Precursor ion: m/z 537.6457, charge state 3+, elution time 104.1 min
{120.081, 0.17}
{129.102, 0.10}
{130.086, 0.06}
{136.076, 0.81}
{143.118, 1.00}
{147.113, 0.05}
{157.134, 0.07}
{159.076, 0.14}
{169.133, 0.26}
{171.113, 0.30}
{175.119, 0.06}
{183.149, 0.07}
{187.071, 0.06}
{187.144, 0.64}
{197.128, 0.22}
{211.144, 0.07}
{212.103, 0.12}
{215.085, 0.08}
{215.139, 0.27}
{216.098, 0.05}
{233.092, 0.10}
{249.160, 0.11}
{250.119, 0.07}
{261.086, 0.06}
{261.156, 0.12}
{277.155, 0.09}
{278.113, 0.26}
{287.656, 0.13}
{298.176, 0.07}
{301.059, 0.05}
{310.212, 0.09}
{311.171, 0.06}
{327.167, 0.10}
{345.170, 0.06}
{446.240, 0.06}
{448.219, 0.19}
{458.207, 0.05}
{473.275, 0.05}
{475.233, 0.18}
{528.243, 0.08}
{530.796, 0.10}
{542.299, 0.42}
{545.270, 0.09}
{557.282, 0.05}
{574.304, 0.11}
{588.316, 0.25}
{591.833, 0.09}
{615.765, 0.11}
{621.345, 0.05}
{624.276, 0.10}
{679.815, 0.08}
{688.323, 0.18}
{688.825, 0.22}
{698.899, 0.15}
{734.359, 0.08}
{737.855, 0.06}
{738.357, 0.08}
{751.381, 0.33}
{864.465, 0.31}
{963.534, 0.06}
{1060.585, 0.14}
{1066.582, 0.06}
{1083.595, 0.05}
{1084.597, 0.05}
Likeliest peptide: TLTLVPLLAN(deam)NRER (fairly confident, 90%)
PTMs: deamidation on N10; Elemental formula: C70H123N21O22; Theoretical neutral mass: 1609.9152 Da; Error: +0.1 ppm; Intensity explained: 25%; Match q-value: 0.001; Protein match: S-arrestin (SAG, P08168); Location: 277-290; Organism: Bos taurus; Observed mass: 1609.915 Da; Order not shown by the fragments: T1-L2, T3-L4, P6-A9, N11-E13
Explained peaks:
* 175.12 = y1+
* 187.14 = a2+
* 197.13 = b2-H2O+
* 215.14 = b2+
* 287.66 = y4++
* 298.18 = b3-H2O+
* 310.21 = int. LVP
* 345.17 = y5++
* 542.30 = y9++
* 557.28 = y4-NH3+
* 574.30 = y4+
* 591.83 = y10++
* 698.90 = y12++
* 1083.60 = y9+
* 1084.60 = y9+ 13C

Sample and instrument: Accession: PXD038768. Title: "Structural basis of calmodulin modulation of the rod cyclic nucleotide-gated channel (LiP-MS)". Origin (species): Bos taurus. Conditions of this sample: material: rod outer segment membranes. The protease here was trypsin. Instrument: Orbitrap Exploris 480, HCD.